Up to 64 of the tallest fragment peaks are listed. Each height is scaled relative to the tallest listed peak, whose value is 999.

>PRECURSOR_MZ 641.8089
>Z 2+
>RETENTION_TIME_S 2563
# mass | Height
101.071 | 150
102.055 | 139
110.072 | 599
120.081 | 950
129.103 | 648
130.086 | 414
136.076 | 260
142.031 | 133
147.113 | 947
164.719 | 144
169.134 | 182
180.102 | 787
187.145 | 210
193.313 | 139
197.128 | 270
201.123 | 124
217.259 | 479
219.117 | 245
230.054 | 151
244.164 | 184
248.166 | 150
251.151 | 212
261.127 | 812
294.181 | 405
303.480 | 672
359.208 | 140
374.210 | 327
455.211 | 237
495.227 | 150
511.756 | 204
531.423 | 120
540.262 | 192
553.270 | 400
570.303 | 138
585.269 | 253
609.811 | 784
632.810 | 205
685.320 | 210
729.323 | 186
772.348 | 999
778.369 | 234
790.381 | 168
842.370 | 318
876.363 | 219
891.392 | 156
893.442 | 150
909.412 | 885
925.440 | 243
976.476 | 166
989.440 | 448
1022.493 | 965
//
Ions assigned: 102.055 is imm(E), 110.072 is imm(H), 120.081 is imm(F), 129.103 is y1-H2O, 130.086 is y1-NH3, 147.113 is y1, 197.128 is b2-CH4SO, 251.151 is int(LH), 261.127 is b2, 294.181 is y2, 374.210 is b3, 455.211 is y7++, 495.227 is b8++, 511.756 is y8++, 553.270 is y4-NH3, 585.269 is y9++, 609.811 is prec-CH4SO++, 632.810 is prec-H2O++, 685.320 is y5, 772.348 is y6, 778.369 is b7-CH4SO, 842.370 is b7, 891.392 is y7-H2O, 909.412 is y7, 925.440 is b8-CH4SO, 989.440 is b8, 1022.493 is y8
Leading candidate: IM[Oxidation]LHSDEFFK, 0.99
Theoretical neutral mass: 1281.6064 Da; Matched intensity: 69%; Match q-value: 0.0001; Protein: Protein Mo25 (Mo25, P91891); Protein positions: 158-167; Measured neutral mass: 1281.603 Da

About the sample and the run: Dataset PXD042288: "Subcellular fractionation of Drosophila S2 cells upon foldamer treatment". Sample organism: Drosophila melanogaster. Conditions of this sample: material: cultured cells; medium: Schneider's Drosophila medium; time: 48 h. Proteolytic enzyme: trypsin. Acquisition details: instrument Q Exactive HF, fragmentation HCD.